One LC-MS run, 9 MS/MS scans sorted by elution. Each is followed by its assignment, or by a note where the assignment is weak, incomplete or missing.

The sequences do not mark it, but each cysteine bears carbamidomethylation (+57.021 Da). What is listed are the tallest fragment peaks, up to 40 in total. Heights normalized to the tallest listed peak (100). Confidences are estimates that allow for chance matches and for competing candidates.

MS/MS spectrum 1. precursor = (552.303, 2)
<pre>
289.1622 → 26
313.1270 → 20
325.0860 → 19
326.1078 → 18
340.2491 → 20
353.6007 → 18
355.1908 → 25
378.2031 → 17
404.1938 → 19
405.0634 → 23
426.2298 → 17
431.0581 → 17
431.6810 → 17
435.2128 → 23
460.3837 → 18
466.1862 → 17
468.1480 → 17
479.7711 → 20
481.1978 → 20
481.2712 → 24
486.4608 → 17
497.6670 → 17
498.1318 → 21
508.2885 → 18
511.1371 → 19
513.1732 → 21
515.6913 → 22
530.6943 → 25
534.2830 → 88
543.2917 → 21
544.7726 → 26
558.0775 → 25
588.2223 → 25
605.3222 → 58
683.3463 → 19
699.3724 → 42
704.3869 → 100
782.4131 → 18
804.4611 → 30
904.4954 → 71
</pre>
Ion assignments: 378.20: y4; 435.21: y5 +G; 534.28: y6 +V; 605.32: y7 +A; 704.39: y8 +V; 904.50: y10 +TV; 479.77: y11-NH3^2+; 481.27: b5-H2O; 543.29: precursor-H2O^2+
Peptide: QATVVAVGSGSK, probability 99%

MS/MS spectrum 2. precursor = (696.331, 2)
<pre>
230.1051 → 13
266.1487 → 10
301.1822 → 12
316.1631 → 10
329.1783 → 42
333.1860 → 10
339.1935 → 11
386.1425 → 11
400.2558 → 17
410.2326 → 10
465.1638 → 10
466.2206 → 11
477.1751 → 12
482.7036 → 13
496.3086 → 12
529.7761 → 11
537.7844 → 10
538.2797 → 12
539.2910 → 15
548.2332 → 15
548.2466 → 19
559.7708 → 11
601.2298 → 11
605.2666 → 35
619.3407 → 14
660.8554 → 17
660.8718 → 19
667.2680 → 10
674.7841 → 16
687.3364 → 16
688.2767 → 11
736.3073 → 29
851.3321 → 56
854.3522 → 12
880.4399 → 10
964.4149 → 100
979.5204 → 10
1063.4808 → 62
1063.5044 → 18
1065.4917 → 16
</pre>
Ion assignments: 548.25: y5; 605.27: y6 +G; 736.31: y7 +M; 851.33: y8 +D; 964.41: y9 +I; 1063.48: y10 +V; 329.18: b4; 410.23: b5-H2O; 301.18: a4
Peptide: TGAVVIDMGT(-18.01)GTCK, probability 20%; TGAVVIDMGTGT(-18.01)CK, probability 20%

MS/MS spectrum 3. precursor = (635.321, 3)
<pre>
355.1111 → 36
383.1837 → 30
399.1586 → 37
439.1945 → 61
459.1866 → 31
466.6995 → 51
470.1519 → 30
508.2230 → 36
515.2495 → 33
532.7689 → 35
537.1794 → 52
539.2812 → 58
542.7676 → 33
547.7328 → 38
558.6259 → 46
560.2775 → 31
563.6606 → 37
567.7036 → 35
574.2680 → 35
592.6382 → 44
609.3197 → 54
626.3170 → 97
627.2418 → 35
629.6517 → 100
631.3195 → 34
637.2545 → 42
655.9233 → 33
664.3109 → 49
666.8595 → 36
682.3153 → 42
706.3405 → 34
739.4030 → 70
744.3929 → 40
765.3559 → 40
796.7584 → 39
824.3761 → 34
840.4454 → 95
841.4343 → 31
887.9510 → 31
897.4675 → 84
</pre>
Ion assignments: 626.32: y5; 739.40: y6 +L; 840.45: y7 +T; 897.47: y8 +G; 744.39: y13^2+; 558.63: y14^3+ +W; 887.95: y15^2+ +T; 682.32: b5; 666.86: y12-H2O^2+; 399.16: b3-H2O; 664.31: b5-H2O; 439.19: b7-NH3^2+; 574.27: b10-H2O^2+
Peptide: ETWHKPDLGTLENVHK, probability 90%

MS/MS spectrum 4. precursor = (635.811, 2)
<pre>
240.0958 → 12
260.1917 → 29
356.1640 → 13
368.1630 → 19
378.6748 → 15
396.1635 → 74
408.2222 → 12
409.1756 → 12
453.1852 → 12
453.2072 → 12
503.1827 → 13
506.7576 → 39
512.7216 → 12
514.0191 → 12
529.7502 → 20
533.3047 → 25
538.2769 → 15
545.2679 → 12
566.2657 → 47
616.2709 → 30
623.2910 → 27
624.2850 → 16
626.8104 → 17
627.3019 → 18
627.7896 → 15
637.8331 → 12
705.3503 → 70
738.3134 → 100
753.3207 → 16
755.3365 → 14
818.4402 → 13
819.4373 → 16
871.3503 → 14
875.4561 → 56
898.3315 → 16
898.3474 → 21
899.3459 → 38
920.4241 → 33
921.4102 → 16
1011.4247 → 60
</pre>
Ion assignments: 260.19: y2 +IK; 533.30: y4 +CI; 705.35: y6 +GD; 818.44: y7 +L; 875.46: y8 +G; 506.76: y9^2+ +H; 396.16: b3 +(-18.01)-EFH; 453.19: b4 +G; 566.27: b5 +L; 623.29: b6 +G; 738.31: b7 +D; 898.35: b8 +C; 1011.42: b9 +I; 368.16: a3; 626.81: precursor-H2O^2+; 627.30: precursor-NH3^2+
Peptide: (-18.01)-EFHGLGDCIIK, probability 75%

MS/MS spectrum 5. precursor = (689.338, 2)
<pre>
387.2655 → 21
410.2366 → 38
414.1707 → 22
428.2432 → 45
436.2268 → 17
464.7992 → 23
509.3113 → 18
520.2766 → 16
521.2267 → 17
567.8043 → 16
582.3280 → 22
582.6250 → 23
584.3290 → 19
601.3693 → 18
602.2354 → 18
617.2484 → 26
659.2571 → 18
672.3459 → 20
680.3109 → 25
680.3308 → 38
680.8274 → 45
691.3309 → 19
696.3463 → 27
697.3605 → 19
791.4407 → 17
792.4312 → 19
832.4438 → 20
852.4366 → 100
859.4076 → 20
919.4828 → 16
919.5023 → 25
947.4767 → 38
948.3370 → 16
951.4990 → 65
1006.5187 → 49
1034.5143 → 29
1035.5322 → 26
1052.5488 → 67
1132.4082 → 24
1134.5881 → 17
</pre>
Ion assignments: 387.27: y3 +VIR; 791.44: y6 +FQE; 919.50: y7 +Q; 1006.52: y8 +S; 1134.59: y10 +GA; 567.80: y10^2+; 680.33: precursor-H2O^2+; 680.83: precursor-NH3^2+
Peptide: QDGASQFQEVIR, probability 75%

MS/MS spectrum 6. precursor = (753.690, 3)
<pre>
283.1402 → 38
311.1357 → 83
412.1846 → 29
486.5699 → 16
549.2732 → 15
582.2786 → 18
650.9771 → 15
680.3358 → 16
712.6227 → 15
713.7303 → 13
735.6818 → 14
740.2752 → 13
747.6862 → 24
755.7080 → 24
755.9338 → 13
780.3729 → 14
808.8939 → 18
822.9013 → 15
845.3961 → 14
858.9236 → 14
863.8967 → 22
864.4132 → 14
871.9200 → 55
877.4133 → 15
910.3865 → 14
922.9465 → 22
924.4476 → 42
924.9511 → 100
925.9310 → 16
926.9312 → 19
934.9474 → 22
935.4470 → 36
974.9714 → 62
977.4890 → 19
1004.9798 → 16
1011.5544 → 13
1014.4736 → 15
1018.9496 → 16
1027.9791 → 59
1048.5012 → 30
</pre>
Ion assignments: 845.40: y7; 924.45: y16^2+; 974.97: y17^2+ +T; 1048.50: y18^2+ +F; 311.14: b2 +YF; 412.18: b3 +T; 934.95: b16^2+; 1027.98: b17^2+ +W; 549.27: y9-H2O^2+; 925.93: b16-H2O^2+; 283.14: a2; 747.69: precursor-H2O^3+; 935.45: b16^2+ isotope
Peptide: YFTPAEVAQHNRPEDLWVS, probability 90%

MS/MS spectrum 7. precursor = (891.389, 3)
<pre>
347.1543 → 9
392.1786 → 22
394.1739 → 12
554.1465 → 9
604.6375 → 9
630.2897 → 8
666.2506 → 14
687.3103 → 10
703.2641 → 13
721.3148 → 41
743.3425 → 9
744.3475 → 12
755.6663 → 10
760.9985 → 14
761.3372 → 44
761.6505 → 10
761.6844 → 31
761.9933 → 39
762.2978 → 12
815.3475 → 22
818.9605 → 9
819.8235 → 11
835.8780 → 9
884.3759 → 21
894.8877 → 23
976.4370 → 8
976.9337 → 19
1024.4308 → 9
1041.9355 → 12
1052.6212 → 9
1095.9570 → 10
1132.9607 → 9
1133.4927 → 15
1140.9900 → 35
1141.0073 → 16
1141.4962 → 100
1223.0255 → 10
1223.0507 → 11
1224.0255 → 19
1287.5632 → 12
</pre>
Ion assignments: 630.29: y10^2+; 743.34: y12^2+ +PE; 894.89: y15^2+ +STD; 976.44: y16^2+ +Y; 1041.94: y17^2+ +M; 1141.01: y19^2+ +PT; 761.00: y19^3+; 815.35: y20^3+ +Y; 392.18: b3 +VEY; 721.31: b6 +PTM; 884.38: b7 +Y; 976.93: y16^2+ isotope
Peptide: VEYPTMYSTDPEN(+0.98)GHLFNCIQR, probability 65%; VEYPTMYSTDPENGHLFN(+0.98)CIQR, probability 15%; VEYPTMYSTDPENGHLFNCIQ(+0.98)R, probability 5%

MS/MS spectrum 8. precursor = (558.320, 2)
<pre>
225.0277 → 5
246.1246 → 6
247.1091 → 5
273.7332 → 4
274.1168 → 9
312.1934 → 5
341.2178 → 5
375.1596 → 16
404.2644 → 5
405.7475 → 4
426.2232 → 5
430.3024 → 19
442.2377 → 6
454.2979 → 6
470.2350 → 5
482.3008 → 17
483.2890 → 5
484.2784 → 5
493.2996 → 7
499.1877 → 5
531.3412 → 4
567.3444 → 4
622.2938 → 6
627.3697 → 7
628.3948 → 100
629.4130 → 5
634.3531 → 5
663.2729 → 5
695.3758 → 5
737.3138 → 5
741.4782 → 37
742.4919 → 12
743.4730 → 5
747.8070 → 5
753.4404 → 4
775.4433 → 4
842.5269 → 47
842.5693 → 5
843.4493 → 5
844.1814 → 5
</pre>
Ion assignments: 430.30: y4; 531.34: y5 +T; 628.39: y6 +P; 741.48: y7 +I; 842.53: y8 +T; 274.12: b2 +SW; 375.16: b3 +T; 470.24: b4-H2O; 246.12: a2
Peptide: SWTIPTLGLK, probability 99%

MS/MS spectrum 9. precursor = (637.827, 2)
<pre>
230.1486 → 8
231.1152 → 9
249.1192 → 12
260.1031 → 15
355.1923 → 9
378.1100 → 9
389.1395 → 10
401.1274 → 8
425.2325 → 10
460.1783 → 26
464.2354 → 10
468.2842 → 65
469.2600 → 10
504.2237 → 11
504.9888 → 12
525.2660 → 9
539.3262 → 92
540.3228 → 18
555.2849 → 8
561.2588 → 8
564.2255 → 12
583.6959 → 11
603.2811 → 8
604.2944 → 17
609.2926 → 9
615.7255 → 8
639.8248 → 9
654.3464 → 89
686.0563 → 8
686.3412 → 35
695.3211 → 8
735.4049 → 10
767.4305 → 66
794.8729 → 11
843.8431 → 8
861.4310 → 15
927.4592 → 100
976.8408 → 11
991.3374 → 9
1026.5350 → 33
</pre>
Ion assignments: 468.28: y4; 539.33: y5 +A; 654.35: y6 +D; 767.43: y7 +L; 927.46: y8 +C; 464.24: y8^2+; 1026.54: y9 +V; 249.12: b2 +FT; 555.28: y10-H2O^2+; 231.12: b2-H2O; 603.28: b5-H2O; 260.10: internal VC; 460.18: internal CLDA
Peptide: FTVCLDAPVPR, probability 99%

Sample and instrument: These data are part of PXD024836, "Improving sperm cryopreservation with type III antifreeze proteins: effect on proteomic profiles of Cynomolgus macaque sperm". Protease: trypsin. The experiment used timsTOF Pro as its mass spectrometer.